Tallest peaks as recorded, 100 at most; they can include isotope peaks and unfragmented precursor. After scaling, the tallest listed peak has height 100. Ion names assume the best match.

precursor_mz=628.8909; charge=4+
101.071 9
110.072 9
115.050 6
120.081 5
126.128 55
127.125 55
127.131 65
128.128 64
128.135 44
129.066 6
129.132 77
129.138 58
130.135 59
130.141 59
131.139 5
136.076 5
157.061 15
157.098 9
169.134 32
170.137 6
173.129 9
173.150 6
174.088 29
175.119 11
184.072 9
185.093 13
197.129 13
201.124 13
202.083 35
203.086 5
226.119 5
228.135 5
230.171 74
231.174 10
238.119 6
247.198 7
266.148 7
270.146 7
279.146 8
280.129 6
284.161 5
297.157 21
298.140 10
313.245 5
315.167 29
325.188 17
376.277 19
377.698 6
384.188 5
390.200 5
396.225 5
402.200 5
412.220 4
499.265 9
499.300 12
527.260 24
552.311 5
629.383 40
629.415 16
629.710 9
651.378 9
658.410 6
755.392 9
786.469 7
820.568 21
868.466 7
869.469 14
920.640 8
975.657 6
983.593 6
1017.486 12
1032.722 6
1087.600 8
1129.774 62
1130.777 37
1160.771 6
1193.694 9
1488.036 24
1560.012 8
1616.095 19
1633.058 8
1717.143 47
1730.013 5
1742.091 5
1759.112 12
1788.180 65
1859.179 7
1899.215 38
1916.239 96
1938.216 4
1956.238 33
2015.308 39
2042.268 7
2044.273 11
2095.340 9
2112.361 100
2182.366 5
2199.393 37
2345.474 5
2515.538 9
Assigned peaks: 376.277 = y1; 820.568 = y3; 1032.722 = y5; 1129.774 = y6; 202.083 = b2; 315.167 = b3; 402.200 = b4; 184.072 = b2-H2O; 297.157 = b3-H2O; 298.140 = b3-NH3; 384.188 = b4-H2O; 174.088 = a2; 101.071 = imm. Q; 230.171 = intact tag; 126.128 = reporter ion; 127.125 = reporter ion; 127.131 = reporter ion; 128.128 = reporter ion; 128.135 = reporter ion; 129.132 = reporter ion; 129.138 = reporter ion; 130.135 = reporter ion; 130.141 = reporter ion; 131.139 = reporter ion; 203.086 = b2 M+1; 231.174 = intact tag M+1; 1130.777 = y6 M+1
Peptide matches:
- NSLSPVQATQK[TMT6plex]PLVSK[TMT6plex]K[TMT6plex], 0.90
Mods: a TMT 6/10/11-plex tag on K11, a TMT 6/10/11-plex tag on K16 and a TMT 6/10/11-plex tag on K17; Elemental formula: C104[13C]12H201N26[15N]3O31; Calculated mass: 2511.5357 Da; Error: -0.5 ppm; Explained intensity: 46%; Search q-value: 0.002; Source protein: Ladinin-1 (LAD1, O00515); Residues: 120-136; Protein's organism: Homo sapiens; Observed mass: 2511.534 Da

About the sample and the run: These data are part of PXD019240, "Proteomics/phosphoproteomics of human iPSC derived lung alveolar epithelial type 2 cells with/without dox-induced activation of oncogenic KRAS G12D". The biological source of the sample is Homo sapiens. Peptides were produced with trypsin as the protease. MS/MS acquired on Q Exactive HF-X. These are deconvoluted peaks, so an ion of higher charge, the precursor included, can appear at its 1+ m/z.